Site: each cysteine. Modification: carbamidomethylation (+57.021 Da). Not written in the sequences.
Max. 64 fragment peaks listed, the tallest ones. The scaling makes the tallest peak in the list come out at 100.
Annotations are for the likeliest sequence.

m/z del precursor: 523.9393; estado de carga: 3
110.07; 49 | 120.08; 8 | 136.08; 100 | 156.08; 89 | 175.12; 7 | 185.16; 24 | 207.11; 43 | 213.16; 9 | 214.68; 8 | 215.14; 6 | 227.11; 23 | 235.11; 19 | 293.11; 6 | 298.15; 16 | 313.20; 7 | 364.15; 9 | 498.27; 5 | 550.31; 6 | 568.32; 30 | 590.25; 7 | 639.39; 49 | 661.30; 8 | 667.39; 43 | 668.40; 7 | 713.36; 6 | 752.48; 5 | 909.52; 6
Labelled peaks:
110.07: Imm-H
136.08: Imm-Y
156.08: y1
185.16: int(VI-CO)
207.11: int(AY-CO)
213.16: int(VI)
227.11: y2
235.11: int(AY)
293.11: int(YE)
298.15: y3
313.20: b3
364.15: int(EAY)
550.31: b6-H2O
568.32: b6
590.25: y5
639.39: a7
661.30: y6
667.39: b7
909.52: b9
Peptide matches:
* GRVPASVIEAYEAAH	near certain
Modifications: none; Molecular formula: C69H108N20O22; Theoretical neutral mass: 1568.7947 Da; Precursor mass error: +0.9 ppm; Explained intensity: 91%; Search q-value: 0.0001; Observed mass: 1568.796 Da; Stretches of unproven order: G1-V3, P4-S6, I8-E9, Y11-E12

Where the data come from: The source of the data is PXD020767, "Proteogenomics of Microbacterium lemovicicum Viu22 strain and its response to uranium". Taxonomy: Microbacterium sp. LEw-1055. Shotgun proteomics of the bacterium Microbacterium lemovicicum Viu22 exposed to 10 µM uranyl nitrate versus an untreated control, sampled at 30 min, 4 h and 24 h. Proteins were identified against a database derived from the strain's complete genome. Recorded for this sample: strain: Viu22. The enzyme used for digestion was trypsin. The peptides were measured on Q Exactive HF.